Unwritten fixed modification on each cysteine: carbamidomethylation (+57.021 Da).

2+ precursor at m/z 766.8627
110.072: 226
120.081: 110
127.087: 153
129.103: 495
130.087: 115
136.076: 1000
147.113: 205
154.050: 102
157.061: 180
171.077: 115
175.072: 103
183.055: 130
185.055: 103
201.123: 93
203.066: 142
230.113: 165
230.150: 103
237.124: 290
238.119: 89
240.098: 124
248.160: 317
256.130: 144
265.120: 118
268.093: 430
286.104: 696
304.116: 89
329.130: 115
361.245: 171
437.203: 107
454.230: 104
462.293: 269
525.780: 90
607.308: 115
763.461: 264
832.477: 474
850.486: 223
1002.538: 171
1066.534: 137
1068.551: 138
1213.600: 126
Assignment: DSTYSM[Oxidation]S[Dehydrated]STLTLTK - 55%; DSTYS[Dehydrated]M[Oxidation]SSTLTLTK - 25%
Peak assignments, assuming the first: 136.076 imm(Y) | 286.104 b3-18 | 129.103 y1-18 | 832.477 y8 | 248.160 y2 | 237.124 int(TY-28) | 462.293 y4 | 763.461 y7 | 147.113 y1 | 157.061 int(S[Dehydrated]S) | 361.245 y3 | 203.066 b2 | 265.120 int(TY) | 130.087 y1-17 | 230.150 y2-18 | 175.072 a2 | 185.055 b2-18 | 304.116 b3

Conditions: The digesting enzyme was trypsin. Mass spectrometer: Q Exactive HF. Fragmentation method: HCD.